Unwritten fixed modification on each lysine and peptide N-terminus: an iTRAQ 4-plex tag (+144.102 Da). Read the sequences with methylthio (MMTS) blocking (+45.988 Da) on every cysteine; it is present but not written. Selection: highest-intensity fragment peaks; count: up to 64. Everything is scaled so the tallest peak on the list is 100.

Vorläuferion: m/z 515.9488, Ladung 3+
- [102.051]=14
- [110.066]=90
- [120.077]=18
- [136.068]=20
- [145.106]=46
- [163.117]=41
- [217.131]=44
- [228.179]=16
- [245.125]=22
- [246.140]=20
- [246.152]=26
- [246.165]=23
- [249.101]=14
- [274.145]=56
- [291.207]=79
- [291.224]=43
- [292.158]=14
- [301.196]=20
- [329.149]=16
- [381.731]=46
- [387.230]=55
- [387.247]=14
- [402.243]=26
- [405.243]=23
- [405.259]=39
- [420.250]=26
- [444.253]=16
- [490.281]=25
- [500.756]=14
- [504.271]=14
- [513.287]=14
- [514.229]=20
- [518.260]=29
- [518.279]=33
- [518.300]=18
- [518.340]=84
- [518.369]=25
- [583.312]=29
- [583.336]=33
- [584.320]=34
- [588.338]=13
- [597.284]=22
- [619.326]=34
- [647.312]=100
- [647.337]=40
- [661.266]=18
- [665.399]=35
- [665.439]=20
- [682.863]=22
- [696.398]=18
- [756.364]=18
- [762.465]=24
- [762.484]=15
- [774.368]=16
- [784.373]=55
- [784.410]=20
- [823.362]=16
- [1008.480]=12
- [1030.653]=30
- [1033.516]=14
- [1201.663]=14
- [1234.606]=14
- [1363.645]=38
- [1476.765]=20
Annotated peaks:
647.312	b4
518.340	y3
274.145	b1
784.373	b5
387.230	b2
381.731	y5(2+)
405.259	y2
665.399	y4
518.279	b3
246.152	a1
490.281	a3
762.465	y5
387.247	y2-18
Peptide call: ELMEHPFLNK
Confidence: high
Next best: n/a
PTMs: only the fixed ones
Theoretical neutral mass: 1544.8265 Da
Error: -1.2 ppm
Intensity explained: 32%
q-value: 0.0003
Measured neutral mass: 1544.825 Da
Residues whose order the peaks leave open: N9-K10

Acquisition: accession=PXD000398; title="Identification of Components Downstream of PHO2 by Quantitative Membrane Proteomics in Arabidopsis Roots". Sample from Arabidopsis thaliana. Sample details: material: root; fraction: SCX fraction 48. Digested with trypsin. Instrument used: TripleTOF 5600.